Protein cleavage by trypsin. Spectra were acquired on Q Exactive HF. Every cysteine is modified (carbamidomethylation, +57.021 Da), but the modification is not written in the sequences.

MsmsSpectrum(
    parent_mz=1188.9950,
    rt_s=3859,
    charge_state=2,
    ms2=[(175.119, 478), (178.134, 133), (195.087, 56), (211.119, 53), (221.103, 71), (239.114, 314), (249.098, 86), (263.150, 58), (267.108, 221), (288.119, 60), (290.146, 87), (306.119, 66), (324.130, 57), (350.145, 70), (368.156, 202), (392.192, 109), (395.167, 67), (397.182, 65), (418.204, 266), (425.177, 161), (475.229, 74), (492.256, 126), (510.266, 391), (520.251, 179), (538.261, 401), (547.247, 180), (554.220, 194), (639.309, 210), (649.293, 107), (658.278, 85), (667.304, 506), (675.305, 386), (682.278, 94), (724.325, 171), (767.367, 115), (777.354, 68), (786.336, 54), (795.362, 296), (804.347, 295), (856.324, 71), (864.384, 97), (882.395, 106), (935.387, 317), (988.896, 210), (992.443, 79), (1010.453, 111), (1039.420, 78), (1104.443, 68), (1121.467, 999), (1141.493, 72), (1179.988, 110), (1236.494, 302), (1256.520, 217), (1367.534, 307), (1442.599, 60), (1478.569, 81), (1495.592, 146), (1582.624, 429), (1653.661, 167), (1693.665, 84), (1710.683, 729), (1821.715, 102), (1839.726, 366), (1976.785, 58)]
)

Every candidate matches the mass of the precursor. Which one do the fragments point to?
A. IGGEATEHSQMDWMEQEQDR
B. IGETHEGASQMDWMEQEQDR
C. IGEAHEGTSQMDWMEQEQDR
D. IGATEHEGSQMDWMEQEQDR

It's B: IGETHEGASQMDWMEQEQDR. Matched b and y ions by option: 18 for A, 27 for B, 19 for C and 18 for D.

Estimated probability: 99%
Matched peaks:
m/z 175.12: y1
m/z 211.12: TH-28 internal
m/z 221.10: TH-18 internal
m/z 239.11: TH internal
m/z 249.10: HE-18 internal
m/z 267.11: HE internal
m/z 288.12: GET internal
m/z 290.15: y2
m/z 306.12: HEG-18 internal
m/z 324.13: HEG internal
m/z 350.15: ETH-18 internal
m/z 368.16: ETH internal
m/z 395.17: HEGA internal
m/z 418.20: y3
m/z 425.18: GETH internal
m/z 510.27: a5
m/z 520.25: b5-18
m/z 538.26: b5
m/z 547.25: y4
m/z 639.31: a6
m/z 649.29: b6-18
m/z 658.28: y5-17
m/z 667.30: b6
m/z 675.31: y5
m/z 724.33: b7
m/z 767.37: a8
m/z 777.35: b8-18
m/z 786.34: y6-18
m/z 795.36: b8
m/z 804.35: y6
m/z 864.38: b9-18
m/z 882.40: b9
m/z 935.39: y7
m/z 988.90: y16^2
m/z 992.44: b10-18
m/z 1010.45: b10
m/z 1039.42: y17^2
m/z 1104.44: y8-17
m/z 1121.47: y8
m/z 1141.49: b11
m/z 1179.99: parent-18^2
m/z 1236.49: y9
m/z 1256.52: b12
m/z 1367.53: y10
m/z 1442.60: b13
m/z 1478.57: y11-17
m/z 1495.59: y11
m/z 1582.62: y12
m/z 1653.66: y13
m/z 1693.67: y14-17
m/z 1710.68: y14
m/z 1821.72: y15-18
m/z 1839.73: y15
m/z 1976.79: y16